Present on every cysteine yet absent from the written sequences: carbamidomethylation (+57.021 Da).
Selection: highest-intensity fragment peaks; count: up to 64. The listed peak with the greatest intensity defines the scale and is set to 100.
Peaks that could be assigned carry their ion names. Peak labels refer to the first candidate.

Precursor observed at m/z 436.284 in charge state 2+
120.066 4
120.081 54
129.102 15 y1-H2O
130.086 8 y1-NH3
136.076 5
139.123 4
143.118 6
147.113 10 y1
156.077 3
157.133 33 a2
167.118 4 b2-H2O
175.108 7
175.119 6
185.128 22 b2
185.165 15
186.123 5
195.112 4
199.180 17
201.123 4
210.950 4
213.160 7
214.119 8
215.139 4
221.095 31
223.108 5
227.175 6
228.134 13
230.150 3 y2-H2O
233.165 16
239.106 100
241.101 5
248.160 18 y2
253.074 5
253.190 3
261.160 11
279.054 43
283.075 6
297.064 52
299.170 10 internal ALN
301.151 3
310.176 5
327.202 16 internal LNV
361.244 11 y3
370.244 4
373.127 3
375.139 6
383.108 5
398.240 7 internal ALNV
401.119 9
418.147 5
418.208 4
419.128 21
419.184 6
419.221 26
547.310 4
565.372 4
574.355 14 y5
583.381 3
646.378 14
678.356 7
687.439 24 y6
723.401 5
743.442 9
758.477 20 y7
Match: LALNVITK
Confidence: 0.99
Intensity explained: 27%; Bond coverage: 6 of 7; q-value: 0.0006; Protein: Cyclin-H (CCNH, P51946); Residues: 285-292; Protein's organism: Homo sapiens; Observed mass: 870.553 Da

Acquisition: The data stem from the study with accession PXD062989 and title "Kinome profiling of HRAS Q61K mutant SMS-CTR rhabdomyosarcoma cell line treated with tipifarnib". In terms of species, the sample is from Homo sapiens. Experimental condition: strain: SMS-CTR; material: rhabdomyosarcoma cell line; genotype: HRAS Q61K mutant; extract: multiplexed kinase inhibitor bead enrichment. The protease here was trypsin. The mass spectrometer used was Q Exactive HF, with HCD as the fragmentation method.